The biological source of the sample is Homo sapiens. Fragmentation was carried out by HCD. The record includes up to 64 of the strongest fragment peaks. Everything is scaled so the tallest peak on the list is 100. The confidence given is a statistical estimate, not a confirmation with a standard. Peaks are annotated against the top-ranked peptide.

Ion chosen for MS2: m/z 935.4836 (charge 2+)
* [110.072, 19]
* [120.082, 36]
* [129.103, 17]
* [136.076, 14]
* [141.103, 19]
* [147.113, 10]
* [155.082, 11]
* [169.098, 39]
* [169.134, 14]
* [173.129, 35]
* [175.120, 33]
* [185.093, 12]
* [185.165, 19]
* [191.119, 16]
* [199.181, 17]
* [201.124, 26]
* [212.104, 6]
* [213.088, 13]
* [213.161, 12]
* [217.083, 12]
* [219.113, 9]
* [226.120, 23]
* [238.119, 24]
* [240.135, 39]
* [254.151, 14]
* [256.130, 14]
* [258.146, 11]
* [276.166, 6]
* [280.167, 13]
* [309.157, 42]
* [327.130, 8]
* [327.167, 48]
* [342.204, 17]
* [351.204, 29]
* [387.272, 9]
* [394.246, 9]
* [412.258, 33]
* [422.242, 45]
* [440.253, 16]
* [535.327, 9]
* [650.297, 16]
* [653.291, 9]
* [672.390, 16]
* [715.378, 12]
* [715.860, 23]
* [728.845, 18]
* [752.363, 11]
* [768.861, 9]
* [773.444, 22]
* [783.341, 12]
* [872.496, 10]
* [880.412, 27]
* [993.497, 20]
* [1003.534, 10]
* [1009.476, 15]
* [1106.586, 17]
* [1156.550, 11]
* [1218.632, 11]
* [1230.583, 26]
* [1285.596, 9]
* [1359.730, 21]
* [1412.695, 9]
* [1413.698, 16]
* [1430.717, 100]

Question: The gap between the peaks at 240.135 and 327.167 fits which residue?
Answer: Taking the difference yields 87.032, in agreement with serine (S), residue mass 87.032.

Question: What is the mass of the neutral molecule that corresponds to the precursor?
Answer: 1868.953 Da, the result of (m/z minus 1.00728) times 2.

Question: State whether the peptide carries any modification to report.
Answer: The answer is no.

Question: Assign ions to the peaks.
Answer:
mz,ion
147.113,y1
422.242,y3
535.327,y4
672.390,y5
773.444,y6
872.496,y7
1003.534,y8
1218.632,y10
1430.717,y12
715.860,y12²⁺
169.098,b2
240.135,b3
327.167,b4
440.253,b5
129.103,y1-H2O
258.146,y2-NH3
1412.695,y12-H2O
1413.698,y12-NH3
309.157,b4-H2O
141.103,a2
412.258,a5
173.129,SL-CO internal
185.093,PD-CO internal
201.124,SL internal
213.088,PD internal
327.130,PDN internal
110.072,Imm-H
120.082,Imm-F

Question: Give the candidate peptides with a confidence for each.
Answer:
1. PAASLPDNTMVTHLFQK, 99%

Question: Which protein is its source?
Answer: Serine/threonine-protein phosphatase 6 regulatory subunit 2 (PPP6R2, O75170), residues 433 to 449.

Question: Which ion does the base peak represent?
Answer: m/z 1430.717 corresponds to y12, i.e. the last 12 residues (PDNTMVTHLFQK), charge 1+.